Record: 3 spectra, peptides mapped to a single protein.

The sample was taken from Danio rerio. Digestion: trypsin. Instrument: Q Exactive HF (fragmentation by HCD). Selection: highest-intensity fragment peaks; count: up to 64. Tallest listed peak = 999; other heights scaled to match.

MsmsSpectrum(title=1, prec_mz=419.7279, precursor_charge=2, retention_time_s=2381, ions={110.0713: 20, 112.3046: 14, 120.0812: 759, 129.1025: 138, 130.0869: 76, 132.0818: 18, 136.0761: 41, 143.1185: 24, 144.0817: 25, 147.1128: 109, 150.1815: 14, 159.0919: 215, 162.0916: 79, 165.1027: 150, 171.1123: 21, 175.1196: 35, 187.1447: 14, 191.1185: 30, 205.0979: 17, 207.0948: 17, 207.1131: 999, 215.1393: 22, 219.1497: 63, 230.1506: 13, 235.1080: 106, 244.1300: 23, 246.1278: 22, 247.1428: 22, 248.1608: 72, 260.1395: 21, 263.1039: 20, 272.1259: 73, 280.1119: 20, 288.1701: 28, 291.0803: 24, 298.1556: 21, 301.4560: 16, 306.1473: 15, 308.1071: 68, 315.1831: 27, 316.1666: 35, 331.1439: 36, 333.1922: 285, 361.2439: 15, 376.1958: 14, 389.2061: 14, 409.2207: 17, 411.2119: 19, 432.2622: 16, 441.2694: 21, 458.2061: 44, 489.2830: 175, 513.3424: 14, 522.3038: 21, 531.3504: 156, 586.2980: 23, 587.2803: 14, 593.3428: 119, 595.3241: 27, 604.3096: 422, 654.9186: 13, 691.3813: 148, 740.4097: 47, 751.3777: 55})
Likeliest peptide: FC(cam)IGLTK (high, 98%)
Ion assignments: {"147.1128": "y1 +K", "248.1608": "y2 +T", "361.2439": "y3 +L", "531.3504": "y5 +IG", "691.3813": "y6 +C(cam)", "308.1071": "b2 +FC(cam)", "129.1025": "y1-H2O", "130.0869": "y1-NH3", "230.1506": "y2-H2O", "513.3424": "y5-H2O", "280.1119": "a2", "411.2119": "p-NH3++", "331.1439": "int C(cam)IG", "120.0812": "imm. F"}

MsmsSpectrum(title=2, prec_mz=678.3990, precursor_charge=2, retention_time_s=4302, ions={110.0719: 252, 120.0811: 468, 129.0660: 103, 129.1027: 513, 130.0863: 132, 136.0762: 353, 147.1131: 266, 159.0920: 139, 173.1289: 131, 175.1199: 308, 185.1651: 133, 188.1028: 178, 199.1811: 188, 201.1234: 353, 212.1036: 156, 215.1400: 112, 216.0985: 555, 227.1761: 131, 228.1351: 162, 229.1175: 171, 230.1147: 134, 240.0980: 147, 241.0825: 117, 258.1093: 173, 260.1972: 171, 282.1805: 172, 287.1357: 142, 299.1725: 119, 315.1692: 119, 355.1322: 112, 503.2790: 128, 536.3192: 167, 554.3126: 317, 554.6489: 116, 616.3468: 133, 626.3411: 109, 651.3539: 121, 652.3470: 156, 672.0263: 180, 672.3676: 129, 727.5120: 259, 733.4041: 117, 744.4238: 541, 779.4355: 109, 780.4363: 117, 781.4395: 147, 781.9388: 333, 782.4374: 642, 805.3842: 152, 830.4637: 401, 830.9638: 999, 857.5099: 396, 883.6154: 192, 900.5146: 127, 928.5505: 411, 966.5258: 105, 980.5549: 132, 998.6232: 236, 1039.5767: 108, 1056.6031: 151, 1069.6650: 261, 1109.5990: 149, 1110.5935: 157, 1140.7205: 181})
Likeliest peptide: LSVQALGALAGDLK (high, 99%)
Ion assignments: {"147.1131": "y1 +K", "260.1972": "y2 +L", "503.2790": "y5 +AGD", "744.4238": "y8 +GAL", "857.5099": "y9 +L", "928.5505": "y10 +A", "1056.6031": "y11 +Q", "201.1234": "b2 +LS", "129.1027": "y1-H2O", "130.0863": "y1-NH3", "1039.5767": "y11-NH3", "282.1805": "b3-H2O", "173.1289": "a2", "299.1725": "int VQA", "315.1692": "int SVQ"}

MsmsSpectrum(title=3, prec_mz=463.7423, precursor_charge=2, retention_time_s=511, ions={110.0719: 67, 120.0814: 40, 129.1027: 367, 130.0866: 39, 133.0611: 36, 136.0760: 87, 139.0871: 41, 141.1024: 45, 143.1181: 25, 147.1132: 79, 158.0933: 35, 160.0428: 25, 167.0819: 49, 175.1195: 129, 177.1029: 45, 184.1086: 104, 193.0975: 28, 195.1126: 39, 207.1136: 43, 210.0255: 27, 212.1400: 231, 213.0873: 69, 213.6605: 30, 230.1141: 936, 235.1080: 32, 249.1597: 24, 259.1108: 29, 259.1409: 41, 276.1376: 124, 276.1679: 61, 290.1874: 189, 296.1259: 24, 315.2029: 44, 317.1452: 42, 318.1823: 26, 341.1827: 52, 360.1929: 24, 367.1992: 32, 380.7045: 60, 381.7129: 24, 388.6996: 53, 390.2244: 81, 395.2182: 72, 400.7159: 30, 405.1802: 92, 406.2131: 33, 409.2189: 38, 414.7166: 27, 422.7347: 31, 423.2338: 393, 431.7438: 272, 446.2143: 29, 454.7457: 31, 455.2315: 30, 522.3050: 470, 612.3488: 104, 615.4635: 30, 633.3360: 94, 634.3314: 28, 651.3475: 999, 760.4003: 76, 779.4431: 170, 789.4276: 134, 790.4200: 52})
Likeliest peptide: M(ox)KEVFTR (high, 99%)
Ion assignments: {"175.1195": "y1 +R", "276.1679": "y2 +T", "423.2338": "y3 +F", "522.3050": "y4 +V", "651.3475": "y5 +E", "779.4431": "y6 +K", "390.2244": "y6++", "276.1376": "b2 +M(ox)K", "405.1802": "b3 +E", "158.0933": "y1-NH3", "259.1409": "y2-NH3", "406.2131": "y3-NH3", "633.3360": "y5-H2O", "381.7129": "y6-NH3++", "212.1400": "b2-CH4SO", "259.1108": "b2-NH3", "341.1827": "b3-CH4SO", "431.7438": "p-CH4SO++", "455.2315": "p-NH3++", "120.0814": "imm. F"}

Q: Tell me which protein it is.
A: creatine kinase (ckba, A0A8M6Z2B4).

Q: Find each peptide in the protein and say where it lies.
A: LSVQALGALAGDLK (158-171), MKEVFTR (247-253), FCIGLTK (254-260).

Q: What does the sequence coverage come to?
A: They account for 28 of the protein's 382 residues (7%).